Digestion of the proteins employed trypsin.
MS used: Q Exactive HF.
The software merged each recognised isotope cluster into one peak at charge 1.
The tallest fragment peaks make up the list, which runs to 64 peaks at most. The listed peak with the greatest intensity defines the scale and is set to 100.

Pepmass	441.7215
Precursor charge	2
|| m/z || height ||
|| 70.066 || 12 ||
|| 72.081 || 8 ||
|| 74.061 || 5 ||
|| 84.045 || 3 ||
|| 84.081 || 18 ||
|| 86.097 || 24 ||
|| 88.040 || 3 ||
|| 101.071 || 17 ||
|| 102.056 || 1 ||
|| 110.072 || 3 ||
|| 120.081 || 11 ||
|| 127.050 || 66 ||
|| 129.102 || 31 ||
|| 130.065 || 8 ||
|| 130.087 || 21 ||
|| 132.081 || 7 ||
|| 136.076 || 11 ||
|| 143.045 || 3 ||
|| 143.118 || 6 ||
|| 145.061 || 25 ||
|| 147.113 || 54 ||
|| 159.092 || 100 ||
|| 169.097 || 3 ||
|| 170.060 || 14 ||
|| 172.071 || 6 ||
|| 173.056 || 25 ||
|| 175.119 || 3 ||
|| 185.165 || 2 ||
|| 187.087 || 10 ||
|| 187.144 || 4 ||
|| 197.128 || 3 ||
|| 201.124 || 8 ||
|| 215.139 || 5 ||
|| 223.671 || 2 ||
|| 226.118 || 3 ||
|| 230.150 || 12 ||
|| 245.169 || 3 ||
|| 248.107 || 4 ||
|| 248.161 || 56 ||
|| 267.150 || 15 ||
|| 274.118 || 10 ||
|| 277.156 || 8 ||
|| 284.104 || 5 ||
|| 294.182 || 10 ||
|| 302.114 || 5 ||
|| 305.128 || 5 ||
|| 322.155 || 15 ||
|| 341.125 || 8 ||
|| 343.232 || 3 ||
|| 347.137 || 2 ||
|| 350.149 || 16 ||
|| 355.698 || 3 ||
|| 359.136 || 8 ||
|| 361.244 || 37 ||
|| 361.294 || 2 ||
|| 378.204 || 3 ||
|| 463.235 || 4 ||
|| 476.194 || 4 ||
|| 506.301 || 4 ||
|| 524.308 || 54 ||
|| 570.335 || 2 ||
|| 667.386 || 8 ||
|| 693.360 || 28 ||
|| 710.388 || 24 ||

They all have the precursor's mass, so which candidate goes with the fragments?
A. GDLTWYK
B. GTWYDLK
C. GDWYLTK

GDWYLTK, labeled C. Matched b and y fragment ions: 4 for A, 1 for B and 8 for C.

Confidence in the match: 0.99
Peaks accounted for: imm(T) (74.061), imm(K-NH3) (84.081), imm(L/I) (86.097), imm(D) (88.040), y1-H2O (129.102), y1-NH3 (130.087), imm(Y) (136.076), a2 (145.061), y1 (147.113), imm(W) (159.092), b2 (173.056), int LT-CO (187.144), int LT-H2O (197.128), int LT (215.139), y2-H2O (230.150), y2 (248.161), int DW-CO (274.118), int YL (277.156), int DW (302.114), int WY-CO (322.155), b3-H2O (341.125), y3-H2O (343.232), int WY (350.149), y5^2 (355.698), b3 (359.136), y3 (361.244), int YLT (378.204), int WYL (463.235), y4-H2O (506.301), y4 (524.308), y5-NH3 (693.360), y5 (710.388)